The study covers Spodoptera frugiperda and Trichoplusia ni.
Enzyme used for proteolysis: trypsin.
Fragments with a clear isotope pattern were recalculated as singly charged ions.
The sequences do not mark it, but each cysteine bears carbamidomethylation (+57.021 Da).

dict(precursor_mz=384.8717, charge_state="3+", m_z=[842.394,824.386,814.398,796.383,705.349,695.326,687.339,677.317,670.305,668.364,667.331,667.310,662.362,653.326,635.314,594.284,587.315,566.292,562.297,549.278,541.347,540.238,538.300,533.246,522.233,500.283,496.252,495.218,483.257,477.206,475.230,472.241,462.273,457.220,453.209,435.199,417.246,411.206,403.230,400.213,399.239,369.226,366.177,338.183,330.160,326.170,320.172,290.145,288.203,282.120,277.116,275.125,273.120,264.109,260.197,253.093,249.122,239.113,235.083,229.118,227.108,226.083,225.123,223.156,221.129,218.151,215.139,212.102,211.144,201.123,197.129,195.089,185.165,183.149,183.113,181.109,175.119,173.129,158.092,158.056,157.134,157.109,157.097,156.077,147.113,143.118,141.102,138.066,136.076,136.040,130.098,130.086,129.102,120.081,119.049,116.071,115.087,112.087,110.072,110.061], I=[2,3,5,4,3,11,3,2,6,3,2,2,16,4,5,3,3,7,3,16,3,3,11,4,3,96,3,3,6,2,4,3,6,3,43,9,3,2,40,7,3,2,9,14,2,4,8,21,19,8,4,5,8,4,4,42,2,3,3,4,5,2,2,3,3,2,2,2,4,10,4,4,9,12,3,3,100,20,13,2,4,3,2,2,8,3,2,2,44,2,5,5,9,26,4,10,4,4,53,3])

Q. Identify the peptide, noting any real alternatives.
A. SIHDISPLDR - 99%

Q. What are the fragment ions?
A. y1 = 175.119, y4 = 500.283, immonium H = 110.072, b4 = 453.209, internal HD = 253.093, y3 = 403.230, y2 = 290.145, a2 = 173.129, b3 = 338.183, y1-NH3 = 158.092, internal PL-CO = 183.149, a5 = 538.300, b2 = 201.123, b4-H2O = 435.199, internal IHD = 366.177, y2-NH3 = 273.120, b3-H2O = 320.172, b5 = 566.292, y4-NH3 = 483.257, b6-H2O = 635.314, b4^2 = 227.108, internal DI = 229.118, internal PL = 211.144, immonium R-NH3 = 112.087, internal PLD = 326.170, b6 = 653.326, y5 = 587.315, b2-H2O = 183.113, y1-H2O = 157.109

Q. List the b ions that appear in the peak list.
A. b2, b3, b4, b5 and b6.